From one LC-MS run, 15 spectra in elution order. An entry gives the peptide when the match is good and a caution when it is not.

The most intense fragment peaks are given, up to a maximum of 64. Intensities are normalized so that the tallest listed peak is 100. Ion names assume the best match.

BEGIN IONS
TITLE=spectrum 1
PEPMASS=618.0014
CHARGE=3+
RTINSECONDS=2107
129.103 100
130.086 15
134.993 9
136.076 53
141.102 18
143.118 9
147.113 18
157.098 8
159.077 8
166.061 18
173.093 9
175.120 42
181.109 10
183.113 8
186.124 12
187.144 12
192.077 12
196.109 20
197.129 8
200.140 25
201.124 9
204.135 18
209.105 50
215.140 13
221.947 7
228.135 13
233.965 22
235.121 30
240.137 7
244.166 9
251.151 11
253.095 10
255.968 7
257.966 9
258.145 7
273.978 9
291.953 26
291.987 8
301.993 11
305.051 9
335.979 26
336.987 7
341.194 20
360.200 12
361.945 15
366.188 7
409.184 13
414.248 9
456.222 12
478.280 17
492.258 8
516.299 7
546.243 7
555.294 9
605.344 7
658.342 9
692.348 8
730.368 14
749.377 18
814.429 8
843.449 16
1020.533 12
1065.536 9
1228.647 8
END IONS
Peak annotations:
147.113	y1 +K
204.135	y2 +G
341.194	y3 +H
456.222	y4 +D
555.294	y5 +V
692.348	y6 +H
749.377	y7 +G
1020.533	y10 +GTI
258.145	b2 +(fo)-TK
492.258	b4 +PH
605.344	b5 +L
360.200	b6++ +N
129.103	y1-H2O
130.086	y1-NH3
186.124	y2-H2O
366.188	y7-H2O++
240.137	b2-H2O
Best candidate: (fo)-TKPHLNIGTIGHVDHGK (more likely than not, 70%) or T(fo)KPHLNIGTIGHVDHGK (less likely, 10%) or TK(fo)PHLNIGTIGHVDHGK (less likely, 5%)
These differ only in where the modification sits.

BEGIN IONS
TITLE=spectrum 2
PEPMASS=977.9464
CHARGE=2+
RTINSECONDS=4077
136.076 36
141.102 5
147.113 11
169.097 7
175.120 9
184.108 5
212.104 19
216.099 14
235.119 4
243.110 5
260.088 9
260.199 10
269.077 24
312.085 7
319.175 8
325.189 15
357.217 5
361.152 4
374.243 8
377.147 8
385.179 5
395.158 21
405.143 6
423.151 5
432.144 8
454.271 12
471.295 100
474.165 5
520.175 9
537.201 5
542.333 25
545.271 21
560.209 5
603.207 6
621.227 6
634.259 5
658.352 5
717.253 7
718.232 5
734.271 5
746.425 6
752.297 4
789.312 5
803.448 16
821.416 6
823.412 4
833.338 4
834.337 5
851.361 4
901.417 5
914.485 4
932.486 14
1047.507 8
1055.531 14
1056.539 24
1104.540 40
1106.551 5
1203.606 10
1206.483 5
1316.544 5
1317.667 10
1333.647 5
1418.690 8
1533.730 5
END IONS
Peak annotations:
147.113	y1 +K
260.199	y2 +L
374.243	y3 +N
471.295	y4 +P
542.333	y5 +A
746.425	y7 +GF
803.448	y8 +G
932.486	y9 +E
1047.507	y10 +D
1104.540	y11 +G
1203.606	y12 +V
1317.667	y13 +N
1418.690	y14 +T
260.088	b3 +SN(deam)G
423.151	b4 +Y
537.201	b5 +N
752.297	b7 +TN
851.361	b8 +V
357.217	y3-NH3
454.271	y4-NH3
914.485	y9-H2O
405.143	b4-H2O
520.175	b5-NH3
621.227	b6-NH3
734.271	b7-H2O
833.338	b8-H2O
834.337	b8-NH3
395.158	a4
141.102	AP-CO internal
169.097	AP internal
184.108	PN-CO internal
212.104	PN internal
216.099	NT internal
325.189	PNL internal
136.076	imm Y
Best candidate: SN(deam)GYNTNVGDEGGFAPNLK (highly likely, 95%)
Theoretical neutral mass: 1953.8704 Da
Share of listed intensity explained: 68%
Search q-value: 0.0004

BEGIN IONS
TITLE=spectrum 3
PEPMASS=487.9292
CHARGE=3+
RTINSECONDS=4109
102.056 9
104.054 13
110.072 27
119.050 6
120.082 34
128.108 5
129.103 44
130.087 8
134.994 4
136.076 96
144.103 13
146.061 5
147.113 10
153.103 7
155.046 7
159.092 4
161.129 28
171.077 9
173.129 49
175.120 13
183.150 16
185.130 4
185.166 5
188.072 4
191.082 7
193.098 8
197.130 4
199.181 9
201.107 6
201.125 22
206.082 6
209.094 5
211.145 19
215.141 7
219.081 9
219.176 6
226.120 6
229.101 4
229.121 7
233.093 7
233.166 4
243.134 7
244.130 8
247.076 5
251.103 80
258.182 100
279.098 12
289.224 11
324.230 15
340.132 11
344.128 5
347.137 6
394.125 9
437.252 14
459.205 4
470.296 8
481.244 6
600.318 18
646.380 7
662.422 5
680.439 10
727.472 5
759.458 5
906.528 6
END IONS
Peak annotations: -
Best candidate: no peptide assigned

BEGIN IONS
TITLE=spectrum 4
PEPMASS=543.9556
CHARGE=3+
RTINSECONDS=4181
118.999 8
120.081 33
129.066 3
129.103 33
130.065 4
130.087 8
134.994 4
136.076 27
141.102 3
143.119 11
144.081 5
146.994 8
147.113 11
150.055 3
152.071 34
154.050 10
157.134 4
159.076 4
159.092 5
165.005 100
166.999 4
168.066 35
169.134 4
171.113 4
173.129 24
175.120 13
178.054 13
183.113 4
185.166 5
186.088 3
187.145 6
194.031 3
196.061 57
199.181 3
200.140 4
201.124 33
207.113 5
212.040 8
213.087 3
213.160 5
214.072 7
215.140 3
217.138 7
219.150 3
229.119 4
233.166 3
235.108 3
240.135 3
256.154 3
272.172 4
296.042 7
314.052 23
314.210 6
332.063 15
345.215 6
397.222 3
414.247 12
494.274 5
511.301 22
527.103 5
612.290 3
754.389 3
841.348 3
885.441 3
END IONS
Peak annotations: -
Best candidate: not identified

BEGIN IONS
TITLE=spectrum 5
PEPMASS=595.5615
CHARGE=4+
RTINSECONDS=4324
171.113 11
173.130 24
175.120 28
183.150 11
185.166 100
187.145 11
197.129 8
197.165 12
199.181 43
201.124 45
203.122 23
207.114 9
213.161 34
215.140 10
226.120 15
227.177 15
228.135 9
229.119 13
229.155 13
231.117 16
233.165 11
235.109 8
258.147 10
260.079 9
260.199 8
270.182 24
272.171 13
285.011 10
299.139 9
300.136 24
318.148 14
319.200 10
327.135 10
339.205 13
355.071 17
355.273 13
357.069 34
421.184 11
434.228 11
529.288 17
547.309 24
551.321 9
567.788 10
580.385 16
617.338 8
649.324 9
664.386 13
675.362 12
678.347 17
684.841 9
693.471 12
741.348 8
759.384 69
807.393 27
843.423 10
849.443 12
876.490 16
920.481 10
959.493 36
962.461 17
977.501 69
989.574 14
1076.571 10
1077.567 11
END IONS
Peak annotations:
849.443	y7
1077.567	y9 +LD
567.788	y10++ +G
649.324	y11++ +Y
684.841	y12++ +A
227.177	b2 +II
258.147	y2-NH3
199.181	a2
Best candidate: IINEPTAASLAYGLDKTEESQK at M+1 (about even, 60%)

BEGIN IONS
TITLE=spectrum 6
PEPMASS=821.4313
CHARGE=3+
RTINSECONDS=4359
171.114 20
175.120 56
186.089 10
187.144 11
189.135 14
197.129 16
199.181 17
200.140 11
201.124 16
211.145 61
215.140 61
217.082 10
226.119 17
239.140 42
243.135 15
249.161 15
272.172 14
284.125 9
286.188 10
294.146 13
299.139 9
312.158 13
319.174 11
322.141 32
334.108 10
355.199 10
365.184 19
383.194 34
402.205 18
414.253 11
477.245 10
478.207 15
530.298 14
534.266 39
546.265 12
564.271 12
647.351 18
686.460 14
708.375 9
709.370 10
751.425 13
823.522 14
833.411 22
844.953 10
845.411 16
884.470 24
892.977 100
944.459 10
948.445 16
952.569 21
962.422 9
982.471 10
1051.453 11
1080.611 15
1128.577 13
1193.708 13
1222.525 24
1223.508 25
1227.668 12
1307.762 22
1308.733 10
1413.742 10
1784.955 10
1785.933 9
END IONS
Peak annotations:
175.120	y1 +R
686.460	y6
823.522	y7 +H
952.569	y8 +E
1080.611	y9 +Q
1193.708	y10 +L
1307.762	y11 +N
751.425	y13++ +GH
1784.955	y16 +PGE
892.977	y16++
243.135	b2 +EI
564.271	b5 +SAY
884.470	y16-NH3++
312.158	b3-H2O
383.194	b4-H2O
546.265	b5-H2O
215.140	a2
284.125	PGE internal
322.141	SAY internal
478.207	PGEGH internal
Best candidate: EISAYIPGEGHNLQEHSIVLVR at M+1 (more likely than not, 65%) or EISAYIPGEGHN(deam)LQEHSIVLVR (less likely, 10%)
Either deamidation, or the instrument picked a heavier isotope.

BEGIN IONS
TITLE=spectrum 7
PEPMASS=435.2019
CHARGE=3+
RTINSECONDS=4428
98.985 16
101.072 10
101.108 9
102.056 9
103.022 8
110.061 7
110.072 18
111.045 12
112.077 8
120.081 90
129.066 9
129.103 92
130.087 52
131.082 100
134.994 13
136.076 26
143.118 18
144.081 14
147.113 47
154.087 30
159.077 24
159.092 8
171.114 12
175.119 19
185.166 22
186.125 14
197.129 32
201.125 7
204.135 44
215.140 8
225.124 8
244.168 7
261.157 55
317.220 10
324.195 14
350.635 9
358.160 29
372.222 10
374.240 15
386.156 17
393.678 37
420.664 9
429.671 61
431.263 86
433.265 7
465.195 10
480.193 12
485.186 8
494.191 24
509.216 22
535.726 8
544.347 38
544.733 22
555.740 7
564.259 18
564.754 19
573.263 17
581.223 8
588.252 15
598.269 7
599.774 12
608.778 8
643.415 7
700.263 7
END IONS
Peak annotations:
147.113	y1 +K
204.135	y2 +G
317.220	y3 +L
573.263	y10++
608.778	y11++ +A
159.077	b2 +SA
129.103	y1-H2O
130.087	y1-NH3
186.125	y2-H2O
581.223	y5-H2O
564.259	y10-H2O++
564.754	y10-NH3++
599.774	y11-H2O++
131.082	a2
101.072	imm Q
101.108	imm K
102.056	imm E
120.081	imm F
Best candidate: SAAQSFIDELGK plus a calcium ion in place of two protons (+37.947 Da), site not determined (about even, 40%)

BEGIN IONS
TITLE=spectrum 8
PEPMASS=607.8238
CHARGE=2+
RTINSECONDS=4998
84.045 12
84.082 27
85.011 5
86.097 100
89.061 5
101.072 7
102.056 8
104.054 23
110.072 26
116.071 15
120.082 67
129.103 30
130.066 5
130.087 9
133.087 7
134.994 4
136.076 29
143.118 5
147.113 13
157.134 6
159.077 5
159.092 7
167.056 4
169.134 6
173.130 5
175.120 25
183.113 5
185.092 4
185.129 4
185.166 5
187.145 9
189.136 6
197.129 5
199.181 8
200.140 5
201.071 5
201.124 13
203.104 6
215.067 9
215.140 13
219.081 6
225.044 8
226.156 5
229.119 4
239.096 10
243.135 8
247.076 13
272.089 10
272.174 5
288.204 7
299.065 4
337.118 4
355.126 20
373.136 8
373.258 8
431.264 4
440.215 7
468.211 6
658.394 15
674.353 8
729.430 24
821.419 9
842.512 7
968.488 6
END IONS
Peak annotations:
175.120	y1 +R
373.258	y3 +VV
658.394	y6 +GLD
729.430	y7 +A
842.512	y8 +I
215.067	b2 +(fo)-DA
272.089	b3 +G
373.136	b4 +T
355.126	b4-H2O
468.211	b5-H2O
86.097	imm L/I
Best candidate: (fo)-DAGTIAGLDVVR (highly likely, 85%)
Theoretical neutral mass: 1213.6303 Da
Share of listed intensity explained: 31%
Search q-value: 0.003

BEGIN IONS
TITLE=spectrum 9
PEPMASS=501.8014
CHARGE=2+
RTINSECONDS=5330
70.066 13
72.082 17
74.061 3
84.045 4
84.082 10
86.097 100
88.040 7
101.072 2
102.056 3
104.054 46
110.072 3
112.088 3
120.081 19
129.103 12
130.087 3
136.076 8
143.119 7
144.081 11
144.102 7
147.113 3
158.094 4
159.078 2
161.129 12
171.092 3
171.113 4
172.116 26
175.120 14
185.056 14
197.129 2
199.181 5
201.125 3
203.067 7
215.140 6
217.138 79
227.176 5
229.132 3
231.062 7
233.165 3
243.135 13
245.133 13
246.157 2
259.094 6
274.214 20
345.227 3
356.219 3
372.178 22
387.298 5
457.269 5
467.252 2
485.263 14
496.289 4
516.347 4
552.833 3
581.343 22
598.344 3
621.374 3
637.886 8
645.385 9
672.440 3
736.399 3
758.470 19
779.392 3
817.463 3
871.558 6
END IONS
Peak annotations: -
Best candidate: no reliable match

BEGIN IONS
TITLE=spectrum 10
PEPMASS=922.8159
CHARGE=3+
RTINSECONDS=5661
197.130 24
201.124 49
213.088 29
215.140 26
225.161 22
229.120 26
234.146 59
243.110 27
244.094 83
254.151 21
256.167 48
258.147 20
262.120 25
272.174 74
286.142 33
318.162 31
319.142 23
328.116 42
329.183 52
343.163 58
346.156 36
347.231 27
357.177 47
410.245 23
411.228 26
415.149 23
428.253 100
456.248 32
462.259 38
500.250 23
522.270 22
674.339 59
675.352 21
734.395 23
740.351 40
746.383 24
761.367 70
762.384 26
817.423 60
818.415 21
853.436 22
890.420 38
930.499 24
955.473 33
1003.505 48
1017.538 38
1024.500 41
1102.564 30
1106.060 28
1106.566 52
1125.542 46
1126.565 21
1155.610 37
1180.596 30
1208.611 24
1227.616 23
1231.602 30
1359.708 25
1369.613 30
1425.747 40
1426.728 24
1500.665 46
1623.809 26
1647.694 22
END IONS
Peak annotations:
234.146	y2 +SK
347.231	y3 +I
462.259	y4 +D
674.339	y6 +PD
761.367	y7 +S
890.420	y8 +E
1003.505	y9 +L
1102.564	y10 +V
1231.602	y11 +E
1359.708	y12 +K
1623.809	y14 +TY
955.473	y18++
1106.060	y21++ +STI
1155.610	y22++ +V
286.142	b3 +VGE
343.163	b4 +G
456.248	b5 +I
258.147	a3
428.253	a5
244.094	GEG internal
328.116	PDD internal
329.183	IGSA internal
357.177	GEGI internal
415.149	SPDD internal
1106.566	y21++ isotope
Best candidate: VGEGIVSTIGSAATYKEVLESPDDISK at M+1 (almost certain, 99%)
Theoretical neutral mass: 2764.4018 Da
Share of listed intensity explained: 48%
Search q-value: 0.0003

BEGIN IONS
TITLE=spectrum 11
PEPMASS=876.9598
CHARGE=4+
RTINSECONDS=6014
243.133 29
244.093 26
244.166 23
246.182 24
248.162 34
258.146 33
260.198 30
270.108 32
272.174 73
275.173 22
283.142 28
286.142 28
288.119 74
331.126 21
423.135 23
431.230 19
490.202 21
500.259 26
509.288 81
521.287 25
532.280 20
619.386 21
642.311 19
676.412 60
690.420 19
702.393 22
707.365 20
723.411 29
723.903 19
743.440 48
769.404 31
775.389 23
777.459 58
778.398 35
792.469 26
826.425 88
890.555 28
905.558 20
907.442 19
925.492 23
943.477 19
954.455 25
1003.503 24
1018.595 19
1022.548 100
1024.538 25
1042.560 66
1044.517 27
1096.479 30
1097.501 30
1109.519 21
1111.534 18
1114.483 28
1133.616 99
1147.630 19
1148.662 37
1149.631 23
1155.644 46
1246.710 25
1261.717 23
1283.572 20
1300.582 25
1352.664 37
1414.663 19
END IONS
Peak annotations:
248.162	y2 +TK
743.440	y7
1003.503	y20++
1044.517	y30+++
258.146	b3 +SLG
943.477	b9
1042.560	b10 +V
1155.644	b11 +L
1024.538	b10-H2O
Best candidate: SLGLEKEEGVLVLEVDDNSPAGHAGIEPGDLITK at M+3 (about even, 55%)

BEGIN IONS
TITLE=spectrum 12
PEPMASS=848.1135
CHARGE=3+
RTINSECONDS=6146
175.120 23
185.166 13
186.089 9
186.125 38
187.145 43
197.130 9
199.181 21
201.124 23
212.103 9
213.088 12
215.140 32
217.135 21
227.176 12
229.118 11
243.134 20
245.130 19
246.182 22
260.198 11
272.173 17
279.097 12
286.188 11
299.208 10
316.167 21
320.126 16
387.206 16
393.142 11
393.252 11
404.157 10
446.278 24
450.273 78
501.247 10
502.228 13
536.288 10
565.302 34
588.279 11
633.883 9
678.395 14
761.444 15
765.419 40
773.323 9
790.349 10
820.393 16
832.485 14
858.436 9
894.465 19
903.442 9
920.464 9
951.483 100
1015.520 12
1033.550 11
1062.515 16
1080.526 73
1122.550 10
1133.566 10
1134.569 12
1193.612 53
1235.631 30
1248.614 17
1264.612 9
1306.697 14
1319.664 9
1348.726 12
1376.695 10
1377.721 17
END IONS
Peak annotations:
246.182	y2 +VK
393.252	y3 +F
197.130	y3++
450.273	y4 +G
565.302	y5 +D
765.419	y7 +SL
894.465	y8 +E
951.483	y9 +G
1080.526	y10 +E
1193.612	y11 +I
1306.697	y12 +I
1377.721	y13 +A
299.208	b3 +IGK
446.278	b4 +F
272.173	b5++ +P
761.444	b7 +FA
832.485	b8 +A
1033.550	b10 +NS
1235.631	b12 +MA
1348.726	b13 +I
1062.515	y10-H2O
186.089	AN internal
186.125	GK internal
199.181	II-CO internal
201.124	SL internal
215.140	IE-CO internal
217.135	FP-CO internal
227.176	II internal
229.118	LD internal
243.134	IE internal
245.130	FP internal
316.167	PFA internal
320.126	DGF internal
387.206	PFAA internal
501.247	PFAAN internal
588.279	PFAANS internal
Best candidate: IGKFPFAANSMAIIEGESLDGFVK at M+1 (almost certain, 99%)
Theoretical neutral mass: 2540.2985 Da
Share of listed intensity explained: 72%
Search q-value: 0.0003

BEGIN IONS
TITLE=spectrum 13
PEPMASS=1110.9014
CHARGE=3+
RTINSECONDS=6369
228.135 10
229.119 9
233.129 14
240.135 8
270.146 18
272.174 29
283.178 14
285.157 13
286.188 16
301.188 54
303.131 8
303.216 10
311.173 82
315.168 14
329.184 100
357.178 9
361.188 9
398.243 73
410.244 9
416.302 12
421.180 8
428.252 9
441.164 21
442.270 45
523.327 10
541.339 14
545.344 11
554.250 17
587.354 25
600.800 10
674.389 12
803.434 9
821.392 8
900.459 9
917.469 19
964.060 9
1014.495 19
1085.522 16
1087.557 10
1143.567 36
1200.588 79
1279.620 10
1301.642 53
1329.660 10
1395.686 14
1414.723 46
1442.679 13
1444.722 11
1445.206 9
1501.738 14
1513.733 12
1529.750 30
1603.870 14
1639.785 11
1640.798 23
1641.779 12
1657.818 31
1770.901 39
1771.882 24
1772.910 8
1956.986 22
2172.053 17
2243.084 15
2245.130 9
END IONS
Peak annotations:
303.216	y2 +KR
416.302	y3 +L
545.344	y4 +E
674.389	y5 +E
803.434	y6 +E
917.469	y7 +N
1143.567	y9 +PE
1200.588	y10 +G
600.800	y10++
1301.642	y11 +T
1414.723	y12 +L
1529.750	y13 +D
1657.818	y14 +Q
1770.901	y15 +I
1956.986	y16 +W
2172.053	y18 +SQ
2243.084	y19 +A
1329.660	y23++
1444.722	y25++ +VM
329.184	b3 +NTI
442.270	b4 +I
541.339	b5 +V
286.188	y2-NH3
900.459	y7-NH3
1639.785	y14-H2O
1640.798	y14-NH3
311.173	b3-H2O
523.327	b5-H2O
301.188	a3
228.135	NI internal
229.119	DL internal
303.131	TSN internal
315.168	SNI internal
357.178	IQD internal
Best candidate: NTIIVMTSNIASQWIQDLTGPENEEELKR at M+1 (more likely than not, 70%) or NTIIVMTSN(deam)IASQWIQDLTGPENEEELKR (less likely, 25%)
Either deamidation, or the instrument picked a heavier isotope.

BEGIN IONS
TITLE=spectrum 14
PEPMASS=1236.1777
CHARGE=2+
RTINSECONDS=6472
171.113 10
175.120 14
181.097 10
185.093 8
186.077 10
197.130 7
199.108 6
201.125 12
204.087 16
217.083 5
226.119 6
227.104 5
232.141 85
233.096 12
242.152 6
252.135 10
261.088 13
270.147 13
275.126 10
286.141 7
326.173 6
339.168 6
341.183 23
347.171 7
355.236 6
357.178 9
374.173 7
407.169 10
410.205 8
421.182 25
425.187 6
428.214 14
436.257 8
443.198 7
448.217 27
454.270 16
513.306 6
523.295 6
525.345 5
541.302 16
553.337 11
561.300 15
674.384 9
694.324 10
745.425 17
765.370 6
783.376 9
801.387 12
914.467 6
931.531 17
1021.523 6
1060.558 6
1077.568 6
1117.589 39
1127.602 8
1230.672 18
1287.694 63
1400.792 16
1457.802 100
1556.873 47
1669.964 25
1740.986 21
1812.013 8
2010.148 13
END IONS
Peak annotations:
175.120	y1 +R
232.141	y2 +G
347.171	y3 +D
448.217	y4 +T
561.300	y5 +I
674.384	y6 +L
745.425	y7 +A
931.531	y9 +SV
1060.558	y10 +E
1117.589	y11 +G
1230.672	y12 +L
1287.694	y13 +G
1400.792	y14 +L
1457.802	y15 +G
1556.873	y16 +V
1669.964	y17 +L
1740.986	y18 +A
1812.013	y19 +A
2010.148	y21 +PT
261.088	b2 +EM
374.173	b3 +L
801.387	b8
914.467	b9 +L
443.198	b4-H2O
783.376	b8-H2O
233.096	a2
171.113	GL internal
181.097	PT-H2O internal
185.093	SP internal
199.108	PT internal
201.125	LS internal
217.083	ES internal
252.135	PTA-H2O internal
270.147	PTA internal
286.141	SPT internal
341.183	PTAA internal
355.236	AALV internal
357.178	SPTA internal
454.270	PTAAL internal
553.337	PTAALV internal
Best candidate: EMLSPTAALVGLGLGESVALITDGR at M+1 (almost certain, 99%)
Theoretical neutral mass: 2469.3149 Da
Share of listed intensity explained: 78%
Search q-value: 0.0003

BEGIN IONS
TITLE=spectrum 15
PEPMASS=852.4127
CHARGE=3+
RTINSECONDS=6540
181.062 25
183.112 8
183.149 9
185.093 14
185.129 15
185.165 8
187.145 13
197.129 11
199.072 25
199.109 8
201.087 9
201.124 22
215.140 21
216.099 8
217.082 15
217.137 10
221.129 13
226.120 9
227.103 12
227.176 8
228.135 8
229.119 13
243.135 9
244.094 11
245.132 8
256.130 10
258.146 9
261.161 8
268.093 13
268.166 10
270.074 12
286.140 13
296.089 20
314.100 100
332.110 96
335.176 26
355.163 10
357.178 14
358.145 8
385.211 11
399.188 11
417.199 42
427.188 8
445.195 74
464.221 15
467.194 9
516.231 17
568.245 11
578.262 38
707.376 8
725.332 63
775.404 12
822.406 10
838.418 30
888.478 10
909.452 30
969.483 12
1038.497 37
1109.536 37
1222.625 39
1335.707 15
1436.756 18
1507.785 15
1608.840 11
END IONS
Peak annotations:
335.176	y3 +GMK
464.221	y4 +E
578.262	y5 +N
725.332	y6 +F
838.418	y7 +I
909.452	y8 +A
1038.497	y9 +E
1109.536	y10 +A
1222.625	y11 +L
1335.707	y12 +I
1436.756	y13 +T
1507.785	y14 +A
1608.840	y15 +T
217.082	b2 +(fo)-TS
332.110	b3 +D
445.195	b4 +I
516.231	b5 +A
199.072	b2-H2O
314.100	b3-H2O
427.188	b4-H2O
417.199	a4
185.129	IA internal
187.145	TI-CO internal
197.129	TI-H2O internal
201.087	AE internal
201.124	DI-CO internal
215.140	TI internal
216.099	NE-CO internal
227.176	IL internal
229.119	DI internal
244.094	NE internal
261.161	IF internal
357.178	DIAG internal
385.211	LAEA internal
Best candidate: (fo)-TSDIAGDGTTTATILAEAIFNEGMK (more likely than not, 80%) or TS(fo)DIAGDGTTTATILAEAIFNEGMK (less likely, 5%)
These differ only in where the modification sits.

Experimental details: Organisms in this study: Candidatus Kuenenia stuttgartensis and Candidatus Brocadia sapporoensis. The study characterises the surface-layer protein glycosylation of anammox bacteria, mainly Ca. Kuenenia stuttgartiensis, using a new untargeted glycoproteomics approach that bins glycan masses from high-resolution shotgun proteomics data. Enrichment culture biomass and a gel-isolated putative surface-layer protein of Ca. Brocadia sapporoensis were analysed. Conditions of this sample: material: enrichment culture biomass. The sample was digested using trypsin. For these measurements the instrument was Q Exactive and fragmentation was done by HCD.